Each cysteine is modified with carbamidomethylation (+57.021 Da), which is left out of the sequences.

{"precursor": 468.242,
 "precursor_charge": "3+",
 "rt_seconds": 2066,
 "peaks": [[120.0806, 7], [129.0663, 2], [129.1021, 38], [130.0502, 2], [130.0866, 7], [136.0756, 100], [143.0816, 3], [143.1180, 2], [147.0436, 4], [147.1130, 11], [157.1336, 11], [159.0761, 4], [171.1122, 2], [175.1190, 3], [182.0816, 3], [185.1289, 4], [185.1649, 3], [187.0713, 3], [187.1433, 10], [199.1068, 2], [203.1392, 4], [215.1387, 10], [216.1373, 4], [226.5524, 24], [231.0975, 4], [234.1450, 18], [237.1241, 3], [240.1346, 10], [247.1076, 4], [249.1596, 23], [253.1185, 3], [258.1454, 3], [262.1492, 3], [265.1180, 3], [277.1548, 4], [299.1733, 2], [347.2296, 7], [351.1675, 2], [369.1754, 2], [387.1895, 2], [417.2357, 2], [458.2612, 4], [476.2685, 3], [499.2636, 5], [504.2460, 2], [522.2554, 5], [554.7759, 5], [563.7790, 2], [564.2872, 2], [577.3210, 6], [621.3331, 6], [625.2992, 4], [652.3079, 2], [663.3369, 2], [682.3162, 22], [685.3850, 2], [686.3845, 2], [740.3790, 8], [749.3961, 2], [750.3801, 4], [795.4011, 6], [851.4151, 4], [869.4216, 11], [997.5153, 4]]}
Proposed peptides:
1) YLEKEYTEISK (99%)
PTMs: none
Molecular formula: C64H99N13O22
Calculated mass: 1401.7028 Da
Explained intensity: 64%
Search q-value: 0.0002
Protein match: Aspartate--tRNA ligase (aspS, A0ABX5QSK6)
Protein positions: 362-372
Organism: Fervidobacterium changbaicum
Neutral mass: 1401.704 Da
Residues the ladder does not order: Y1-L2
Peak assignments: 129.1021 y1-H2O, 130.0866 y1-NH3, 136.0756 imm Y, 147.1130 y1, 216.1373 y2-H2O, 231.0975 internal TE, 234.1450 y2, 237.1241 internal YT-CO, 240.1346 internal EK-H2O, 247.1076 internal YT-H2O, 249.1596 a2, 258.1454 internal EK, 265.1180 internal YT, 277.1548 b2, 347.2296 y3, 369.1754 internal EKE-H2O, 387.1895 internal EKE, 458.2612 y4-H2O, 476.2685 y4, 499.2636 y8 2+, 522.2554 internal KEYT, 554.7759 y9-H2O 2+, 563.7790 y9 2+, 577.3210 y5, 663.3369 b5, 740.3790 y6, 851.4151 y7-H2O, 869.4216 y7, 997.5153 y8

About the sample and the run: The material is from Fervidobacterium changbaicum. Conditions of this sample: strain: CBS-1; genome: CP026721. Proteolysis was carried out with trypsin. Acquired on Orbitrap Exploris 480.